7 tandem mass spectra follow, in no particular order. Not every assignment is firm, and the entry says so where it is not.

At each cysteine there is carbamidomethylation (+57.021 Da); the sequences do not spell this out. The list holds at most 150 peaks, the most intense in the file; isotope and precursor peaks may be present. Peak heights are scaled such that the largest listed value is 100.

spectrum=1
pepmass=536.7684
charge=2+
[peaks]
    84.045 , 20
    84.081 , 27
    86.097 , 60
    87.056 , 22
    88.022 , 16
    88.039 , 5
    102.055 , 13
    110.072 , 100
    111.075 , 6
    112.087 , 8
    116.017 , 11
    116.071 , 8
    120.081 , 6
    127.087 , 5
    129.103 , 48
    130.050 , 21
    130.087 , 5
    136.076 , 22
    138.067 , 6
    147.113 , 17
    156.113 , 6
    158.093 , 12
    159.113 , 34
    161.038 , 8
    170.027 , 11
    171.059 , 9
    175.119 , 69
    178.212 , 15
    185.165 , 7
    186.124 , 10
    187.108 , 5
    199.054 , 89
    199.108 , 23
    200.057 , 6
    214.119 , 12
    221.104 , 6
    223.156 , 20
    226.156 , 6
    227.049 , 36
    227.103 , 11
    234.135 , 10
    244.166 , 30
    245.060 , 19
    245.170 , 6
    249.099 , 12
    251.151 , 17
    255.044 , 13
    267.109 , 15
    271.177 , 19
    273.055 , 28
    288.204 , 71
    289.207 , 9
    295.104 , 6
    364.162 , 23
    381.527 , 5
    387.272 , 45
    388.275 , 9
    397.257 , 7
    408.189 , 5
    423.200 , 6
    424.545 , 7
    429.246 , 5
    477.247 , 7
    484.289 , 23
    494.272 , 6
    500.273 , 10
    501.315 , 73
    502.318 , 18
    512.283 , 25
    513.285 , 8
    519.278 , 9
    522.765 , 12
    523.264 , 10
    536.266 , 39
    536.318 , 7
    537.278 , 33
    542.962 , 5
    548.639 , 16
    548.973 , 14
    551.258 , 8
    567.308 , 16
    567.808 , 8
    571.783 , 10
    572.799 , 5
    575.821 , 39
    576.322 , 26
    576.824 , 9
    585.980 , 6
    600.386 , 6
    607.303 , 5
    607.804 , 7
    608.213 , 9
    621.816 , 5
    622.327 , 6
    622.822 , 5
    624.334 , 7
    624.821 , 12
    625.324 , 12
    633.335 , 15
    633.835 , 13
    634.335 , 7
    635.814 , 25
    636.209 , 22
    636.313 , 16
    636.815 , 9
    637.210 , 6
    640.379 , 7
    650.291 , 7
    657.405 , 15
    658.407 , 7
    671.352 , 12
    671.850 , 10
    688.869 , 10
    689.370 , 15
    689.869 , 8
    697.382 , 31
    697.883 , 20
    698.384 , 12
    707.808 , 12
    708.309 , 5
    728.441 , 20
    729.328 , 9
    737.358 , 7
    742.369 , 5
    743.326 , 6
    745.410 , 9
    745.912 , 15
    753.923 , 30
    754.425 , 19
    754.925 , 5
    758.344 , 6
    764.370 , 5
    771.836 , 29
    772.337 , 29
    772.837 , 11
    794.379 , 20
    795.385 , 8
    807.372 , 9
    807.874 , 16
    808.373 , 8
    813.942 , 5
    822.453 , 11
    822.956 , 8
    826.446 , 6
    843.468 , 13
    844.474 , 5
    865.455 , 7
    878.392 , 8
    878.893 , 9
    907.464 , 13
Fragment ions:
175.119  y1 +R
288.204  y2 +I
387.272  y3 +V
501.315  y4 +N
130.050  b1 +[Acetyl]-S
158.093  y1-NH3
271.177  y2-NH3
484.289  y4-NH3
102.055  a1
84.081  imm(K-NH3)
86.097  imm(L/I)
87.056  imm(N)
112.087  imm(R-NH3)
120.081  imm(F)
289.207  y2 M+1
388.275  y3 M+1
502.318  y4 M+1
Rank 1: [Acetyl]-SFS[Phospho]KNVIR
Match probability: 0.95
Modified residues: acetylation on the N-terminus and phosphorylation on S3 | Theoretical neutral mass: 1071.5114 Da | Backbone bonds with an ion: 5 of 7

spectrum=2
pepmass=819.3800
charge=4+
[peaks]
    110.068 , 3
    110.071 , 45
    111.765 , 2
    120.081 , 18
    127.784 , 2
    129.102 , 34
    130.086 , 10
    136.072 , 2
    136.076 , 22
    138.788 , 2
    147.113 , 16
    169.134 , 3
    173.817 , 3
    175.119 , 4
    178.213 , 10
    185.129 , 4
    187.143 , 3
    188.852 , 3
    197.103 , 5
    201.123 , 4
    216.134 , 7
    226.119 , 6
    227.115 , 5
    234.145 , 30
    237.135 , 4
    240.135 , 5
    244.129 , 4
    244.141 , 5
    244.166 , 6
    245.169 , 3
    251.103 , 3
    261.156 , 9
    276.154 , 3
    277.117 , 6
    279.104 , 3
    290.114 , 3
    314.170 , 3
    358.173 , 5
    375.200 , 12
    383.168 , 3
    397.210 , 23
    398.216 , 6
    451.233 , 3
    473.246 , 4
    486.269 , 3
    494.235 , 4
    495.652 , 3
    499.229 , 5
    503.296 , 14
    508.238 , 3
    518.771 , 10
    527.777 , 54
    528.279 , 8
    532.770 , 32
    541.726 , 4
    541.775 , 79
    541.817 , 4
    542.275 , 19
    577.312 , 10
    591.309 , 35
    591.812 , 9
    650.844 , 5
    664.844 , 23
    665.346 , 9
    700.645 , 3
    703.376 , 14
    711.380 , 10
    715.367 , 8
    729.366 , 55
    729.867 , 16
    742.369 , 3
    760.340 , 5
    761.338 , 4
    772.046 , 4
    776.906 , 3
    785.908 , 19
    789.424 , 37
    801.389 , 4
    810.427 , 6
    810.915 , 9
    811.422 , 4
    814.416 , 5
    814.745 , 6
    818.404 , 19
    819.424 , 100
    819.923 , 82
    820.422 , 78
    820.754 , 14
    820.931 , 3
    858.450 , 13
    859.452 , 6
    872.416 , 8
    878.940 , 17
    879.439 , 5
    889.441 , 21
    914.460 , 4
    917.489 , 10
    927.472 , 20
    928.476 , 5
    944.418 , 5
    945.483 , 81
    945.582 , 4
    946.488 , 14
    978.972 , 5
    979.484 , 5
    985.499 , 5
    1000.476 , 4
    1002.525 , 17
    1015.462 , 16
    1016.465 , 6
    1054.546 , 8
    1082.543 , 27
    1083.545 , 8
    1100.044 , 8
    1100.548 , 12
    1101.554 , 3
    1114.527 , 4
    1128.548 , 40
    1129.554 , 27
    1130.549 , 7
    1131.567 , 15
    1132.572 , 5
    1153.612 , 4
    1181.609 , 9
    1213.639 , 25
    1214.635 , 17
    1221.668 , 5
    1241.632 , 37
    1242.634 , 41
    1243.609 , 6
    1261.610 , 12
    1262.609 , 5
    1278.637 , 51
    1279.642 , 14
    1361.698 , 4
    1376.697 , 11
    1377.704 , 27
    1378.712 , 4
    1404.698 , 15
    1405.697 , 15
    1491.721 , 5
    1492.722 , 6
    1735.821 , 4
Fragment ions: none
Rank 1: not identified

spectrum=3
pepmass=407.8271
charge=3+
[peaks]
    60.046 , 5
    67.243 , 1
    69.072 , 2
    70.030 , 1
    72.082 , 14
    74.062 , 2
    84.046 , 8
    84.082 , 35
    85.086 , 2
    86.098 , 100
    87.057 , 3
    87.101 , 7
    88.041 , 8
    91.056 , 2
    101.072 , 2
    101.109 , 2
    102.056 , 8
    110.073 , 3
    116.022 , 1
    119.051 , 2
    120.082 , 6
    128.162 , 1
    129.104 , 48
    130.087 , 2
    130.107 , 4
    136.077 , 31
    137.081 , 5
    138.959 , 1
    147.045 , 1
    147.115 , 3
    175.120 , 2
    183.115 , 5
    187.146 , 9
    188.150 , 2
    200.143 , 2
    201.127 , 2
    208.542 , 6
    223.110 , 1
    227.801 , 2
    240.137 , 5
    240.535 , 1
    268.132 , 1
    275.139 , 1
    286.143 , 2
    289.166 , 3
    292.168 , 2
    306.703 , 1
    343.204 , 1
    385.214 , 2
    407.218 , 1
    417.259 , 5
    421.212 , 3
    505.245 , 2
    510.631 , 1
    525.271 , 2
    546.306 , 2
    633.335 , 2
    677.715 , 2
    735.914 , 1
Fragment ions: none
Rank 1: no peptide assigned

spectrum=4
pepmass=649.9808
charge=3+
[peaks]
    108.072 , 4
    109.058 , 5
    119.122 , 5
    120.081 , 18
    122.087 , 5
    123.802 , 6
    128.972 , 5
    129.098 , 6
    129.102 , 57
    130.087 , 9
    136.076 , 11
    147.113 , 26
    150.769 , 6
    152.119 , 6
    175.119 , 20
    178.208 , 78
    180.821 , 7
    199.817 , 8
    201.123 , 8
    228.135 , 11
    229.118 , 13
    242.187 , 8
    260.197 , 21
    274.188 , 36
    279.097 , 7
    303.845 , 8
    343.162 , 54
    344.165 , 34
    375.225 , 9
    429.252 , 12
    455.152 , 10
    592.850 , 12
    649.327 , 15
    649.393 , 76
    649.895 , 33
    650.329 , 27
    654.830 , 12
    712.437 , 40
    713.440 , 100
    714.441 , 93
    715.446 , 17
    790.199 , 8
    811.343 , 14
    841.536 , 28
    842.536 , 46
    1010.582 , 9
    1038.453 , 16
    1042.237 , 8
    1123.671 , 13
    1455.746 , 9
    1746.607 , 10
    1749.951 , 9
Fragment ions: none
Rank 1: unassigned

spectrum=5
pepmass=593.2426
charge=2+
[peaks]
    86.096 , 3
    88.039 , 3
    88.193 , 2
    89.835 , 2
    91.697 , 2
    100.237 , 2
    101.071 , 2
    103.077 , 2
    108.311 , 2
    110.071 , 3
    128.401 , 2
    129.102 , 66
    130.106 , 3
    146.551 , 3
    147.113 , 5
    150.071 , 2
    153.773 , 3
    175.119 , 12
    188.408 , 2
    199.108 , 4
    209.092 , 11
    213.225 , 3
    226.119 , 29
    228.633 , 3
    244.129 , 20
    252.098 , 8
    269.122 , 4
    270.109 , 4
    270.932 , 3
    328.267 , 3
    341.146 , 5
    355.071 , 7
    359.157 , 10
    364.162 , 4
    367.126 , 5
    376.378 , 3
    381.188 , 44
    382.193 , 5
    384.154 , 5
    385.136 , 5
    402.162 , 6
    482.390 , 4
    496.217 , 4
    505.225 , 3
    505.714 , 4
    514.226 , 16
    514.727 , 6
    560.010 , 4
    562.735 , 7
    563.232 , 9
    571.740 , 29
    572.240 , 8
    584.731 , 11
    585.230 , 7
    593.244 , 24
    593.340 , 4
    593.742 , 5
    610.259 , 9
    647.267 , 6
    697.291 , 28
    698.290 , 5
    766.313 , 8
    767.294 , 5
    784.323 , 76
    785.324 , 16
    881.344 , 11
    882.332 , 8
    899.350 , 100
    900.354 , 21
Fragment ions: none
Rank 1: not identified

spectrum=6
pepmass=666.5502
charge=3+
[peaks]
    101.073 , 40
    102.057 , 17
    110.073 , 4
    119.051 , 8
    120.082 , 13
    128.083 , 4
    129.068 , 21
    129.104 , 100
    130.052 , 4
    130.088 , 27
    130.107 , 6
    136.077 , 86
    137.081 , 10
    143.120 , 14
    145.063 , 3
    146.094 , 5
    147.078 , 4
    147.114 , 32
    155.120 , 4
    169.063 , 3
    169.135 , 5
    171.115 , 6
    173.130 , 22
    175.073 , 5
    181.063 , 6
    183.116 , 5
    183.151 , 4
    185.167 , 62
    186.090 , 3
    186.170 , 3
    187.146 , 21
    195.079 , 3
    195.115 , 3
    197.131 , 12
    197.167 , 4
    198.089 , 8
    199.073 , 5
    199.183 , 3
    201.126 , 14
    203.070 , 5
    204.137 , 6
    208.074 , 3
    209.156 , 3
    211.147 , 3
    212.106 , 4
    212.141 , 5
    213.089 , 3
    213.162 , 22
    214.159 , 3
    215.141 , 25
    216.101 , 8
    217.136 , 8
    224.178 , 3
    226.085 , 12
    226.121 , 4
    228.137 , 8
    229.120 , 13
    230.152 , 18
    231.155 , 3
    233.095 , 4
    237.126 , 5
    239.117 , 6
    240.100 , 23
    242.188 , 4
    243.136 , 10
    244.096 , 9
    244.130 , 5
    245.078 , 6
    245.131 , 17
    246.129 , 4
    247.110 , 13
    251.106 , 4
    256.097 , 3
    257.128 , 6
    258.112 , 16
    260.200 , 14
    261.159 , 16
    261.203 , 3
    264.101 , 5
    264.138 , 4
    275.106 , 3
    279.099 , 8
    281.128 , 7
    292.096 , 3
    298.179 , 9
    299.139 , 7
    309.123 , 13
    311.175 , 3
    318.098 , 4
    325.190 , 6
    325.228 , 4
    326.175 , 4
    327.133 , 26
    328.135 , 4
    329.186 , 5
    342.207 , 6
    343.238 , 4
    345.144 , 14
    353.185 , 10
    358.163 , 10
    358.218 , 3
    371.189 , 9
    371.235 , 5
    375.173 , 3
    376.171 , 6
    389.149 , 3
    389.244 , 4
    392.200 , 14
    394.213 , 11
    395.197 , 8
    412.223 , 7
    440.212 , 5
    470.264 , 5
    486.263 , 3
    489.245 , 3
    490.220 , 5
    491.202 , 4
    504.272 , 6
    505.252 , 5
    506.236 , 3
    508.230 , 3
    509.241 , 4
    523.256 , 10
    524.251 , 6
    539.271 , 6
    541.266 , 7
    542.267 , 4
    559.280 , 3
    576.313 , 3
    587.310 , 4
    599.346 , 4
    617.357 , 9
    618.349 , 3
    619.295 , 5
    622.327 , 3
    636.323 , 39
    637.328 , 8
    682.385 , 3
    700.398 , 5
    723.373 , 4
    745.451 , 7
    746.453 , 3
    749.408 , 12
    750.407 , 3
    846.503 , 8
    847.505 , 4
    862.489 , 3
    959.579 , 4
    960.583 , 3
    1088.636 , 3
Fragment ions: none
Rank 1: no peptide assigned

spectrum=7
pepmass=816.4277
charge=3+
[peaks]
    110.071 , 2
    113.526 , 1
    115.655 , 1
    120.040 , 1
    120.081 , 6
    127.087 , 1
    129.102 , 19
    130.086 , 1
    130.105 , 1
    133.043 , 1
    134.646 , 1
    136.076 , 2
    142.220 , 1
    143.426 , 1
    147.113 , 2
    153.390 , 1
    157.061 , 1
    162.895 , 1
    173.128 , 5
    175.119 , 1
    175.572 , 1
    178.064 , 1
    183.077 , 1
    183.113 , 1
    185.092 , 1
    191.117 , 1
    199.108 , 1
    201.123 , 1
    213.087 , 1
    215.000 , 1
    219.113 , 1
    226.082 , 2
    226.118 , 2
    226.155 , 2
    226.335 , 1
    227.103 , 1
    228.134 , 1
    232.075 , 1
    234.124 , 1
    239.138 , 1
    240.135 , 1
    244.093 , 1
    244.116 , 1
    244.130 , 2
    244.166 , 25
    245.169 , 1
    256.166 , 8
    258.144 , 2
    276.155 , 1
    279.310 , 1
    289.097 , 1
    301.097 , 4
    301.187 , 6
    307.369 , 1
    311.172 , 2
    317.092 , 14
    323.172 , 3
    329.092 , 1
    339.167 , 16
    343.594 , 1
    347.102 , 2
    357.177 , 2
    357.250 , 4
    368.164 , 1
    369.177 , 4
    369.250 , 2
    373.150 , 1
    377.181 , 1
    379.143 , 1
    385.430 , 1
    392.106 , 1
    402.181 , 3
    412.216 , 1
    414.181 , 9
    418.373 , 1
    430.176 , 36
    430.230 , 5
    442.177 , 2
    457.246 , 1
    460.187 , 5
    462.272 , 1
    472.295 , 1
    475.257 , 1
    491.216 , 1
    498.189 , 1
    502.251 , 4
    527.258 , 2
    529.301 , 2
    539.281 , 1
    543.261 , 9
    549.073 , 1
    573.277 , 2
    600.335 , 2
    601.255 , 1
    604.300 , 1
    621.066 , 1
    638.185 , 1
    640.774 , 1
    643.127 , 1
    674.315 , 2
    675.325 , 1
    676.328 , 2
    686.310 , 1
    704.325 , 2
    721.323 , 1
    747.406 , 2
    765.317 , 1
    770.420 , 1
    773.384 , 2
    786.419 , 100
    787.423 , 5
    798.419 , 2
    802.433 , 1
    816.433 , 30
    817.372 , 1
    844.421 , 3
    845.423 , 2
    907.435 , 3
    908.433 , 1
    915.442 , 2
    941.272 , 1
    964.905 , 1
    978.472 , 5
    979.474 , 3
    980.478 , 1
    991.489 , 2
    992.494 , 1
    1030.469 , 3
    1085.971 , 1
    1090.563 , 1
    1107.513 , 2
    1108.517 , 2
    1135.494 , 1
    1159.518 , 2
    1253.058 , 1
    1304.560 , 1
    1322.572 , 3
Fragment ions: none
Rank 1: no peptide assigned

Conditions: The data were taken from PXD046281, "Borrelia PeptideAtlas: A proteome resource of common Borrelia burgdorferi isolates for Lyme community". Organism(s): Borreliella burgdorferi. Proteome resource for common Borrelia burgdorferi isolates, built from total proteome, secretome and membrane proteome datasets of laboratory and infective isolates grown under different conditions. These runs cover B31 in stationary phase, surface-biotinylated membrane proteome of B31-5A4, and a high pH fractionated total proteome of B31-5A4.